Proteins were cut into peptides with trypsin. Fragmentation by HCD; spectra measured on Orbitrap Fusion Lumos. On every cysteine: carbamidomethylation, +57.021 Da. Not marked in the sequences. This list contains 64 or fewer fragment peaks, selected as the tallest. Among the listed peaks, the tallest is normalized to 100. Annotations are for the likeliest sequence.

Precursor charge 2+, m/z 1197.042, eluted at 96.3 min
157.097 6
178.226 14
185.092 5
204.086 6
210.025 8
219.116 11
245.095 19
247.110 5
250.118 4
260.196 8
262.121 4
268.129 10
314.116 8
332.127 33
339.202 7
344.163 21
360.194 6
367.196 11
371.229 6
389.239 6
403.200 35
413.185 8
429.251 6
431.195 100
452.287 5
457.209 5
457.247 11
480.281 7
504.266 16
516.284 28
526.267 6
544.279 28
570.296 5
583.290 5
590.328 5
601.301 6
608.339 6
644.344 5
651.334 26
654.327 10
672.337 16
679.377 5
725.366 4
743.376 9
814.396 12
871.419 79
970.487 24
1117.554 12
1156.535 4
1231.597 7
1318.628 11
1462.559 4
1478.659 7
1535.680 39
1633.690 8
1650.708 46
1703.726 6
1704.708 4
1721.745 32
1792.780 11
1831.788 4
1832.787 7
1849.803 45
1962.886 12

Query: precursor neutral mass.
Result 2392.069 Da; calc: (m/z − 1.00728) × 2.

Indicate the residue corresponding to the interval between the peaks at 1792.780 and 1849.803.
Between the peaks lies a gap of 57.023, matching glycine (G), for which the residue mass is 57.021.

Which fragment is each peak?
y_2 at 260.196, y_3 at 389.239, y_4 at 504.266, y_5 at 651.334, y_6 at 814.396, y_7 at 871.419, y_8 at 970.487, y_9 at 1117.554, y_10 at 1231.597, y_11 at 1318.628, y_12 at 1478.659, y_13 at 1535.680, y_14 at 1650.708, y_15 at 1721.745, y_16 at 1792.780, y_17 at 1849.803, y_18 at 1962.886, b_2 at 185.092, b_3 at 332.127, b_4 at 431.195, b_5 at 544.279, b_6 at 601.301, b_7 at 672.337, b_8 at 743.376, y_3-18 at 371.229, y_14-17 at 1633.690, y_15-18 at 1703.726, y_15-17 at 1704.708, y_17-18 at 1831.788, y_17-17 at 1832.787, b_3-64 at 268.129, b_3-18 at 314.116, b_4-64 at 367.196, b_4-18 at 413.185, b_5-64 at 480.281, b_5-18 at 526.267, b_6-18 at 583.290, b_7-64 at 608.339, b_7-18 at 654.327, b_8-64 at 679.377, b_8-18 at 725.366, a_2 at 157.097, a_4 at 403.200, a_5 at 516.284, a_7 at 644.344, int. M[+15.9949]V-28 at 219.116, int. PM[+15.9949] at 245.095, int. M[+15.9949]V at 247.110, int. PM[+15.9949]V at 344.163, int. M[+15.9949]VI at 360.194, int. PM[+15.9949]VI at 457.247

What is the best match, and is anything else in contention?
  SPM[+15.9949]VIGAAN[+0.9840]GCSNFVGYFDELK - 99%

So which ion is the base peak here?
What appears at m/z 431.195 is b_4, namely the first 4 residues (SPMV), charge 1+.

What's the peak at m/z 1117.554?
At m/z 1117.554: y_9, corresponding to the last 9 residues (FVGYFDELK), charge 1+.